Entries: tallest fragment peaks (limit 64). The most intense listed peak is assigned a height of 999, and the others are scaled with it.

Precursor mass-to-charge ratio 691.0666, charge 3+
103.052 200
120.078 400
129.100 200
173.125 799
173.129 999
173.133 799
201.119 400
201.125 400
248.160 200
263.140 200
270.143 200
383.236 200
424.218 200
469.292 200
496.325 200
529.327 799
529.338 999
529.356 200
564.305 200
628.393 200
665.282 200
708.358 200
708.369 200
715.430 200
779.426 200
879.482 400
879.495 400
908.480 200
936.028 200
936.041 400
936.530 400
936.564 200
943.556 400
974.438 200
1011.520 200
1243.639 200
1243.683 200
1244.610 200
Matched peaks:
| m/z | ion |
|---|---|
| 248.160 | y2 +TK |
| 529.338 | y5 +PAL |
| 628.393 | y6 +V |
| 715.430 | y7 +S |
| 943.556 | y9 +DL |
| 779.426 | y14 2+ |
| 879.482 | y16 2+ +SI |
| 936.028 | y17 2+ +L |
| 201.125 | b2 +SL |
| 1243.639 | b11 |
| 383.236 | b4-H2O |
| 173.129 | a2 |
| 936.530 | y17 2+ isotope |
Putative peptide: SLLSILEEDKDLSVPALTK
Est. probability: 99%
PTMs: none | Elemental formula: C92H159N21O32 | Theoretical neutral mass: 2070.1460 Da | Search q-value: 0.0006 | Observed mass: 2070.178 Da | Order not shown by the fragments: S1-L2, S4-I5, L6-K10, P15-L17, T18-K19

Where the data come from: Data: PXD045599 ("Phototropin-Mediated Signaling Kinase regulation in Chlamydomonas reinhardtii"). Sample source (organism): Chlamydomonas reinhardtii. Phosphoproteomics of Chlamydomonas reinhardtii wild type and phototropin mutant cells to find kinases in the phototropin signaling pathway. Cells were dark acclimated and then exposed to blue light. Enzyme used for proteolysis: trypsin. Instrument of acquisition: TripleTOF 5600.